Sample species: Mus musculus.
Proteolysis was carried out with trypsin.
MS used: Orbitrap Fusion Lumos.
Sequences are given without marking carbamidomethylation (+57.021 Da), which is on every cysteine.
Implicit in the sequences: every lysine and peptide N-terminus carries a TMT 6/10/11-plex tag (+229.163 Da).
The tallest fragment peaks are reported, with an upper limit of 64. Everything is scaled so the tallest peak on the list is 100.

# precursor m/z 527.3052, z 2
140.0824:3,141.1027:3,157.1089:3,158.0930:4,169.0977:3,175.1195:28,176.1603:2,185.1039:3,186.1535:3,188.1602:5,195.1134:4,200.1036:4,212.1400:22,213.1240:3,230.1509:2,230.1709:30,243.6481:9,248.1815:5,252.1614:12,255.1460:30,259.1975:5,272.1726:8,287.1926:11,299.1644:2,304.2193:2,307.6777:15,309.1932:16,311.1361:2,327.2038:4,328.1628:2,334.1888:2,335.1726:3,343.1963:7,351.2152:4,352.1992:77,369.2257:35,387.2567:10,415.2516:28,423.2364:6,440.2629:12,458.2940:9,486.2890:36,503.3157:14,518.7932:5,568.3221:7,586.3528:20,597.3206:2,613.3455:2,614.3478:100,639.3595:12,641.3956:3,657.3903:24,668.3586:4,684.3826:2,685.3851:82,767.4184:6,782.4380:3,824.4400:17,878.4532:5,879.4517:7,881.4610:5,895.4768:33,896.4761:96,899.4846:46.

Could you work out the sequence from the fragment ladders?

Given a precursor m/z of 527.3052 and a charge of 2+, the neutral mass equals 1052.596 Da.

The y series goes from the C-terminus, and its starting value is water plus a proton (19.018):
y1 175.1195: +156.1017 = R
y2 272.1726: +97.0531 = P
y3 369.2257: +97.0531 = P
y4 440.2629: +71.0372 = A
y5 568.3221: +128.0592 = Q
y6 639.3595: +71.0374 = A
y7 767.4184: +128.0589 = Q
Step from the last y ion to MH+: 286.18 = G with the terminal +229.16

b series | from N-terminus | start H+ (1.007):
b1 287.1926: +286.1853 = G with the terminal +229.16
b2 415.2516: +128.0590 = Q
b3 486.2890: +71.0374 = A
b4 614.3478: +128.0588 = Q
b5 685.3851: +71.0373 = A
b6 782.4380: +97.0529 = P
Delta (MH+ - H2O - last b): 253.15 = a mass that would fit P + R

GQAQAPPR matches; calculated mass 1052.593 Da.

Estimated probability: 99%
Ion assignments: 614.35 -> b4 | 685.39 -> b5 | 352.20 -> y3-NH3 | 486.29 -> b3 | 369.23 -> y3 | 230.17 -> tag ion | 255.15 -> y2-NH3 | 415.25 -> b2 | 175.12 -> y1 | 657.39 -> a5 | 586.35 -> a4 | 440.26 -> y4 | 639.36 -> y6 | 287.19 -> b1 | 387.26 -> a2 | 458.29 -> a3 | 272.17 -> y2 | 568.32 -> y5 | 423.24 -> y4-NH3 | 767.42 -> y7 | 518.79 -> prec-NH3++ | 259.20 -> a1 | 158.09 -> y1-NH3 | 351.22 -> y3-H2O | 668.36 -> b5-NH3 | 200.10 -> internal-QA | 195.11 -> internal-PP | 169.10 -> internal-AP | 157.11 -> y1-H2O | 782.44 -> b6 | 141.10 -> internal-AP-CO | 328.16 -> internal-QAQ | 597.32 -> b4-NH3